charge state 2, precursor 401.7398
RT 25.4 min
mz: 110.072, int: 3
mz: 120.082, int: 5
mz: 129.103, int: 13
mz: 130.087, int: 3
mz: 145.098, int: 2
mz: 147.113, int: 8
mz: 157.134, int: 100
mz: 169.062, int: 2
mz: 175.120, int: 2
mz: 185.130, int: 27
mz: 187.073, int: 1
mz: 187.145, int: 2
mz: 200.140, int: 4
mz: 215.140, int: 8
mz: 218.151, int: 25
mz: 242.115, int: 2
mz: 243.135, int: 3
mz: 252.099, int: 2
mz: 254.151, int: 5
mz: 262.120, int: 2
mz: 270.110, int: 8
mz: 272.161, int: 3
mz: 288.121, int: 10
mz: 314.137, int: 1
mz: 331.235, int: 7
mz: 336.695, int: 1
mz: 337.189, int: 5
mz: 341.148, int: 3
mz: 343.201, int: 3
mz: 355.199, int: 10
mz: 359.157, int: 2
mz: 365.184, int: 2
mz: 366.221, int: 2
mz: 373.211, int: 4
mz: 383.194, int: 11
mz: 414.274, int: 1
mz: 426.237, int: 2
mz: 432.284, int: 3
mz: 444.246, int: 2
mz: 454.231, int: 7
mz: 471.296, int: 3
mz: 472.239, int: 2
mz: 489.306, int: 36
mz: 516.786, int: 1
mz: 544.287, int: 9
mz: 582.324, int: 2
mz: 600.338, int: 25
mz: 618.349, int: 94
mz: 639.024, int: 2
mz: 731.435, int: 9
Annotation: 157.134 = a_2; 618.349 = y_6; 489.306 = y_5; 185.130 = b_2; 218.151 = y_2; 600.338 = y_6-H2O; 129.103 = y_1-H2O; 288.121 = internal-Q(+0.98)GT; 731.435 = y_7; 147.113 = y_1; 270.110 = internal-Q(+0.98)GT-H2O; 215.140 = internal-TI; 331.235 = y_3; 454.231 = b_5-H2O; 254.151 = internal-GTI-H2O; 200.140 = y_2-H2O; 272.161 = internal-GTI; 471.296 = y_5-H2O; 130.087 = y_1-NH3; 243.135 = internal-LQ(+0.98); 343.201 = internal-GTIA; 432.284 = y_4; 472.239 = b_5; 366.221 = y_7 2+; 444.246 = a_5; 187.145 = internal-TI-CO; 187.073 = internal-Q(+0.98)G; 414.274 = y_4-H2O
Candidates, best first:
1. ALQ(+0.98)GTIAK (prob. 0.99)
PTMs: deamidation on Q3
Precursor mass error: +6.8 ppm
Matched intensity: 84%
Backbone bonds with an ion: 7 of 7
From protein: Mitochondrial intermediate peptidase (MIPEP, Q99797)
Organism: Homo sapiens
Neutral mass: 801.465 Da

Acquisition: Species sampled: Homo sapiens. Peptides were produced with trypsin as the protease. Ion dissociation was performed by HCD.